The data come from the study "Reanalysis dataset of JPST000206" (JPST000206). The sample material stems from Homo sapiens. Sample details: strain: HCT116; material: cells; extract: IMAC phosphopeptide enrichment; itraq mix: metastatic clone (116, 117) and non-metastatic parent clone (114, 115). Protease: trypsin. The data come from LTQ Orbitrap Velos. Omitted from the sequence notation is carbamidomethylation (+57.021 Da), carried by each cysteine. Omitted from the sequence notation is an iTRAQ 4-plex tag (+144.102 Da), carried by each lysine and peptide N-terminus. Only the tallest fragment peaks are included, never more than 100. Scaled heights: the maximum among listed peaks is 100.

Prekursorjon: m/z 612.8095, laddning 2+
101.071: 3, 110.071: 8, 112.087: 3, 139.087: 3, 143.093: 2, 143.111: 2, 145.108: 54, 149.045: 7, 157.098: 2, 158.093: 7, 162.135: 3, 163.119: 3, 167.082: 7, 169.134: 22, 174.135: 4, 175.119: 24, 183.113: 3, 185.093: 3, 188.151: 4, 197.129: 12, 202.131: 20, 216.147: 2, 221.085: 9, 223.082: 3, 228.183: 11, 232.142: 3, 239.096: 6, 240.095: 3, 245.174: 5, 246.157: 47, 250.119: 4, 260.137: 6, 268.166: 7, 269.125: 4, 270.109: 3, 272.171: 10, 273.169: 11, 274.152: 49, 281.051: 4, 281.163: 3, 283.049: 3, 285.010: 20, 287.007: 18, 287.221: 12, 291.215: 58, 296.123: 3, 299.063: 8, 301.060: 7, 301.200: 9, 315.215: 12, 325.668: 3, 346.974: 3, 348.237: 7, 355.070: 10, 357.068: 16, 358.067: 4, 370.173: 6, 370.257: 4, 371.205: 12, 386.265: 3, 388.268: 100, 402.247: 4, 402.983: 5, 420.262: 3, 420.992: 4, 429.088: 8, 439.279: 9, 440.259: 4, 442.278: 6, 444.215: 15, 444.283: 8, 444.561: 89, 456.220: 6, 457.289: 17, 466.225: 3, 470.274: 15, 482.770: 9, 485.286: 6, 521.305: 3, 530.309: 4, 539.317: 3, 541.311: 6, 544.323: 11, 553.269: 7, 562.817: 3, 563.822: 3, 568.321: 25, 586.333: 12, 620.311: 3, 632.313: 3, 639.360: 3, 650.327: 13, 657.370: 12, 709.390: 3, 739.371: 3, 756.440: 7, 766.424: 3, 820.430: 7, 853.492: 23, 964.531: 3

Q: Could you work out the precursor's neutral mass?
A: 1223.604 Da, calculated as (m/z − 1.00728) × 2.

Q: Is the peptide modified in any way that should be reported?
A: Yes: phosphorylation on S6.

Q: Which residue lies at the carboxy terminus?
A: Lysine [K].

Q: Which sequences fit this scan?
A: EPVAES(ph)PK (prob. 99%)

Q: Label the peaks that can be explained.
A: tag ion = 145.108; a1 = 246.157; internal PVA = 268.166; b1 = 274.152; y1 = 291.215; y2-H2O = 370.257; b2 = 371.205; y2 = 388.268; a3 = 442.278; y3-H3PO4 = 457.289; b3 = 470.274; b4 = 541.311; parent-H3PO4++ = 563.822; y4-H3PO4 = 586.333; y5-H3PO4 = 657.370; b6-H3PO4 = 739.371; y6-H3PO4 = 756.440; y7-H3PO4 = 853.492

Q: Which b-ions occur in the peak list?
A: b1, b2, b3 and b4.